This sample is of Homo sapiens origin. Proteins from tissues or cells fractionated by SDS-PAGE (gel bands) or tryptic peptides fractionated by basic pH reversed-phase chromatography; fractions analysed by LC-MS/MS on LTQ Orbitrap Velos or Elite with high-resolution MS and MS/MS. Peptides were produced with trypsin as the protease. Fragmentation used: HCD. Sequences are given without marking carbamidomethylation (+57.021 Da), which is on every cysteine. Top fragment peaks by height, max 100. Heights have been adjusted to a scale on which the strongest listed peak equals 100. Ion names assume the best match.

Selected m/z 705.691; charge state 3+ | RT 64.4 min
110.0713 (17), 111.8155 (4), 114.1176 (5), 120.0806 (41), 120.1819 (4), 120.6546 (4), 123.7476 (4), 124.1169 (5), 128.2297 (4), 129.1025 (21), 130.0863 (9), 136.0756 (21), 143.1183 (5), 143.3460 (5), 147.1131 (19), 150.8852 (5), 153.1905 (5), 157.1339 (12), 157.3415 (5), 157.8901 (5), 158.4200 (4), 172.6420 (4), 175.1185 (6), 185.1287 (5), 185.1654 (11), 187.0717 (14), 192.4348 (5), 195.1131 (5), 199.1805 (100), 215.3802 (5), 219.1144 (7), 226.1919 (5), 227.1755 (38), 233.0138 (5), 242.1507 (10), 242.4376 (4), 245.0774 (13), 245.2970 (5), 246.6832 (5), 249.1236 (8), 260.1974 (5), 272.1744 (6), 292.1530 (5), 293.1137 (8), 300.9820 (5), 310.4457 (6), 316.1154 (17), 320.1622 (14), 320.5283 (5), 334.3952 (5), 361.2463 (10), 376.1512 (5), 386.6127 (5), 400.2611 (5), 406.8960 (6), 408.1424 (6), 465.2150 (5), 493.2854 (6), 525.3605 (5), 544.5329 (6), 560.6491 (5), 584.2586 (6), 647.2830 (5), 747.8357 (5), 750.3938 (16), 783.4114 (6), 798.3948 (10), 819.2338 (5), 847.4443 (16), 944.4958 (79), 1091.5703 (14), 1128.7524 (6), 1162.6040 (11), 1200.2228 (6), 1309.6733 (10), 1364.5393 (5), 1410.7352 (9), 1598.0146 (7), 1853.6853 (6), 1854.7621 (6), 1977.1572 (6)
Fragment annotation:
immonium H: 110.0713
immonium F: 120.0806
y(1)-18: 129.1025
y(1)-17: 130.0863
immonium Y: 136.0756
y(1): 147.1131
internal LA-28: 157.1339
internal LA: 185.1287
internal AD: 187.0717
internal PP: 195.1131
a(2): 199.1805
internal FA: 219.1144
b(2): 227.1755
internal DE: 245.0774
internal TF: 249.1236
y(2): 260.1974
internal EY: 293.1137
internal ADE: 316.1154
internal TFA: 320.1622
y(3): 361.2463
internal DEY: 408.1424
internal PPHHD: 584.2586
y(6): 750.3938
y(7): 847.4443
y(8): 944.4958
y(9): 1091.5703
y(10): 1162.6040
y(11): 1309.6733
y(12): 1410.7352
Candidates, best first:
  LLADEYTFAFPPHHDTIK [99%]
Modified residues: none | Calculated mass: 2114.0473 Da | Explained intensity: 66% | Bonds covered: 11 of 17 | Protein match: Sarcosine dehydrogenase, mitochondrial (SARDH, Q9UL12) | Position in protein: 541-558 | Taxon: Homo sapiens | Observed mass: 2114.051 Da | Residues the ladder does not order: A3-Y6, H13-D15